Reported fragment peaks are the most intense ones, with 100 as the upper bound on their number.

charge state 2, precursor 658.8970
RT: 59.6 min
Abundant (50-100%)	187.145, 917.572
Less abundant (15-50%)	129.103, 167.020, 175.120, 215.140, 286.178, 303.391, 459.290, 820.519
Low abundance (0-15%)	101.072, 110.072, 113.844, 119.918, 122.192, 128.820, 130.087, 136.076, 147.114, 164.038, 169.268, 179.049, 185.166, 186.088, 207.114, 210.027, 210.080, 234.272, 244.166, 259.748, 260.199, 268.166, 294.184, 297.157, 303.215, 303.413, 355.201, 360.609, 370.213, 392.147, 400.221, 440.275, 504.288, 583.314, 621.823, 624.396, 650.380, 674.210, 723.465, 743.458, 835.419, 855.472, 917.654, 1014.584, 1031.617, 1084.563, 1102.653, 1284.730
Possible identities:
1) TLANPPVAIHKR | almost certain, 99%
Chemical formula: C59H101N19O15; Theoretical neutral mass: 1315.7725 Da; Precursor error: +5.3 ppm; Share of listed intensity explained: 60%; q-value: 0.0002; From protein: Large ribosomal subunit protein mL41 (mRpL41, Q7JZM8); Protein positions: 51-62
Ion assignments: 175.120 y1 +R, 303.215 y2 +K, 440.275 y3 +H, 624.396 y5 +AI, 723.465 y6 +V, 820.519 y7 +P, 917.572 y8 +P, 459.290 y8^2, 1031.617 y9 +N, 1102.653 y10 +A, 215.140 b2 +TL, 286.178 b3 +A, 400.221 b4 +N, 1014.584 b10, 268.166 b3-H2O, 187.145 a2, 650.380 prec-NH3^2, 186.088 int AN, 294.184 int PPV, 110.072 immonium H

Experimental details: Species of origin: Drosophila melanogaster. Enzyme: trypsin. Dissociation method: HCD.